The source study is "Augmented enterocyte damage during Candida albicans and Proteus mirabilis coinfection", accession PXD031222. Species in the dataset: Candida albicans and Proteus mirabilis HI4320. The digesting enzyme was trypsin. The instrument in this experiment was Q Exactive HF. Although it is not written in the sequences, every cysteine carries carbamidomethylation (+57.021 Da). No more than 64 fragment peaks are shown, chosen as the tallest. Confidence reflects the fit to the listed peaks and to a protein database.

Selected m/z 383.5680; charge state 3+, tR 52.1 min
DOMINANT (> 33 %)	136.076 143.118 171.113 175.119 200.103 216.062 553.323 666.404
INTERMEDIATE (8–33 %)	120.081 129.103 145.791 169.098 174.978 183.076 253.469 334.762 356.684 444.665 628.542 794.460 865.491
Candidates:
* LGLAQLHQLR	99%
Mods: none | Monoisotopic mass: 1147.6826 Da | Error: -0.4 ppm | Cleavages seen: 6 of 9 | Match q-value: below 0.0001 | From protein: ATP-dependent DNA helicase RecG (recG, B4EZA6) | Protein positions: 575-584 | Measured neutral mass: 1147.682 Da | Residues the ladder does not order: L1-G2, H7-L9
Peak identities:
- 143.118: a2
- 553.323: y4
- 175.119: y1
- 171.113: b2
- 666.404: y5
- 200.103: internal-AQ
- 865.491: y7
- 794.460: y6